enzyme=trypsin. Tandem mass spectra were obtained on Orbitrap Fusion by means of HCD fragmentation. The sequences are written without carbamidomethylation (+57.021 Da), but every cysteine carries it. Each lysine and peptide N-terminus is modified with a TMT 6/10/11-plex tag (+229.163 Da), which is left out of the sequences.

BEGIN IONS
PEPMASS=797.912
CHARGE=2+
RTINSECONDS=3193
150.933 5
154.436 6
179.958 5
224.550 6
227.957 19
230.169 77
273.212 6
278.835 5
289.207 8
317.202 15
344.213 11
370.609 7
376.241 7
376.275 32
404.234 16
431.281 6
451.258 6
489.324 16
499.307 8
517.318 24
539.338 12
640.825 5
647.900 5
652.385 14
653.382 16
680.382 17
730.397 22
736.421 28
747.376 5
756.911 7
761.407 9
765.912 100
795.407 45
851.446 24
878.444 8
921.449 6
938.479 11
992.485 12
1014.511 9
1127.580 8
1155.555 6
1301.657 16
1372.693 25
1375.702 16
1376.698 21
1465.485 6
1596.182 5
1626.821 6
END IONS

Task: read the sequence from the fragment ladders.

The precursor at m/z 797.912 with charge 2+ has a neutral mass of 1593.809 Da.

From a start of water plus a proton (19.018), the y ions read from the C-terminal end:
y1 376.275: +357.257 = K(+229.16)
y2 539.338: +163.063 = Y
y3 653.382: +114.044 = N
Whole peptide (MH+) minus the last y ion: 941.43 = a gap, not read here

b ions in order from the N-terminus, measured from a proton (1.007):
b1 317.202: +316.195 = S with the terminal +229.16
b2 404.234: +87.032 = S
b3 517.318: +113.084 = L/I
b4 680.382: +163.064 = Y
b5 795.407: +115.025 = D

Between the cleavages of b 795.407 and y 653.382, by the precursor mass: 147.04 = M(+15.99)

Match = SSLYDM(ox)NYK, mass (calc.) = 1593.811 Da. Caveat: nothing in these steps tells L from I.

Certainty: very strong, 99%
Matched peaks: 230.169 intact tag; 289.207 a1; 317.202 b1; 376.241 a2; 376.275 y1; 404.234 b2; 489.324 a3; 499.307 b3-H2O; 517.318 b3; 539.338 y2; 652.385 a4; 653.382 y3; 680.382 b4; 736.421 y4-CH4SO; 765.912 precursor-CH4SO^2; 795.407 b5; 851.446 y5-CH4SO; 878.444 b6-CH4SO; 992.485 b7-CH4SO; 1014.511 y6-CH4SO; 1155.555 b8-CH4SO